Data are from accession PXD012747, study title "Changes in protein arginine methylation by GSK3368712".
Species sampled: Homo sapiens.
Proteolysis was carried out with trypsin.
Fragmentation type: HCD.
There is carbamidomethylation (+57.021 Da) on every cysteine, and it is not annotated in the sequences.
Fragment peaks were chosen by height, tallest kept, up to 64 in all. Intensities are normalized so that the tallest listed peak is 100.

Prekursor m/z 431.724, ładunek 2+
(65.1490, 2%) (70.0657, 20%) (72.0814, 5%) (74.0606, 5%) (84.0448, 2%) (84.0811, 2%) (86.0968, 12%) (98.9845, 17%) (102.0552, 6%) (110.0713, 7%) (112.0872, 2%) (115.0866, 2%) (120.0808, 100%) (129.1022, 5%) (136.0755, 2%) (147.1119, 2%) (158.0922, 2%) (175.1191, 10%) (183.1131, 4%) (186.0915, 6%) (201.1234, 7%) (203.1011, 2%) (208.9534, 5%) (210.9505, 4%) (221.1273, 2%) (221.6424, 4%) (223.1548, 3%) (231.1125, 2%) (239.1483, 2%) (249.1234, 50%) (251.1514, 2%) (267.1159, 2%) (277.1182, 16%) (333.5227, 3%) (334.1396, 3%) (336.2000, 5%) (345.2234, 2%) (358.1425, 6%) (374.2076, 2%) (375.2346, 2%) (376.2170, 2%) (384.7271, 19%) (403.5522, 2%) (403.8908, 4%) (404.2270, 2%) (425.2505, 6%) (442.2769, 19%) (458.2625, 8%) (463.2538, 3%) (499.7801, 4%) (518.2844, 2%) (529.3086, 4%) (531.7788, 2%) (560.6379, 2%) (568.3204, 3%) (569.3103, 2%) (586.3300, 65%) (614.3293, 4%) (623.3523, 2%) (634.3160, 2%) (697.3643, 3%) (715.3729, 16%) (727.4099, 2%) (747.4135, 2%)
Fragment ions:
y1 +R	175.1191
y3 +GL	345.2234
y4 +P	442.2769
y4++	221.6424
y5 +S	529.3086
y6 +G	586.3300
y7 +E	715.3729
b2 +FE	277.1182
b3 +G	334.1396
y1-NH3	158.0922
y4-NH3	425.2505
y6-H2O	568.3204
y7-H2O	697.3643
a2	249.1234
imm. P	70.0657
imm. E-H2O	84.0448
imm. L/I	86.0968
imm. E	102.0552
imm. R-NH3	112.0872
imm. F	120.0808
Assignment: FEGSPGLR (prob. 0.99)
PTMs: none
Chemical formula: C38H59N11O12
Calculated mass: 861.4345 Da
Matched intensity: 67%
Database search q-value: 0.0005
Protein: Pre-mRNA cleavage complex 2 protein Pcf11 (PCF11, O94913)
Order not fixed by the main ion series: G6-L7